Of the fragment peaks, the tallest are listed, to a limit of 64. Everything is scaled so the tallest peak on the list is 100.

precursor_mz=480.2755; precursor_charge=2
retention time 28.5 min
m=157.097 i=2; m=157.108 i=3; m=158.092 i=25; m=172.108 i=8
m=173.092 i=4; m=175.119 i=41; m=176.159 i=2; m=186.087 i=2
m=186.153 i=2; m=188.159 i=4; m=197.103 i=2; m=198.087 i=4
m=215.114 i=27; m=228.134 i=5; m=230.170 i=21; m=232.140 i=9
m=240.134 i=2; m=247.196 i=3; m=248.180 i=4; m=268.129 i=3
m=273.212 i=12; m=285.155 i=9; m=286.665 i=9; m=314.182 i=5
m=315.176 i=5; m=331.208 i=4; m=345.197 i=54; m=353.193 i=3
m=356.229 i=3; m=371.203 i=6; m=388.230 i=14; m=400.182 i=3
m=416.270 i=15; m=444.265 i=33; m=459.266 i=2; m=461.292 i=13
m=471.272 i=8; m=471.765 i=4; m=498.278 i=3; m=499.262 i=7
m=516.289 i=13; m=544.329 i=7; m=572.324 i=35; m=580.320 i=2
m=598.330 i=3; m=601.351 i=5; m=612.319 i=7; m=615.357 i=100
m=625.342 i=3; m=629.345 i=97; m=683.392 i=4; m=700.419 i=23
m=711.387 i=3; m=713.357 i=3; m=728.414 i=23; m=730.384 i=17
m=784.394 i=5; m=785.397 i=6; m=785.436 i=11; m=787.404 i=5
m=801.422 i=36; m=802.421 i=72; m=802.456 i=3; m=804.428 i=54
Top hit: [+229.1629]-DVQGVGR, firm, 99%
Chemical formula: C37[13C]4H71N12[15N]O13
Calculated monoisotopic mass: 958.5399 Da
Mass error: -3.6 ppm
Share of listed intensity explained: 67%
Bond coverage: 6 of 6
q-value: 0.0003
Source protein: Phosphoribosylformylglycinamidine synthase (Pfas, P35421)
Neutral mass: 958.536 Da
Ion assignments:
* 615.357 = y6
* 629.345 = b4
* 345.197 = b1
* 175.119 = y1
* 572.324 = b3
* 444.265 = b2
* 215.114 = y2-NH3
* 158.092 = y1-NH3
* 700.419 = a5
* 728.414 = b5
* 230.170 = tag ion
* 416.270 = a2
* 388.230 = y4
* 516.289 = y5
* 785.436 = b6
* 285.155 = int VQG
* 232.140 = y2
* 471.272 = p-H2O^2
* 499.262 = y5-NH3
* 612.319 = b4-NH3
* 544.329 = a3
* 371.203 = y4-NH3
* 228.134 = int VQ
* 601.351 = a4
* 314.182 = y3-NH3
* 471.765 = p-NH3^2
* 331.208 = y3
* 711.387 = b5-NH3
* 598.330 = y6-NH3
* 157.108 = y1-H2O
* 186.087 = int QG
* 157.097 = int GV

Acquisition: Sample origin: Drosophila melanogaster. The proteins were cleaved with trypsin. Mass spectrometer Orbitrap Fusion, fragmentation HCD.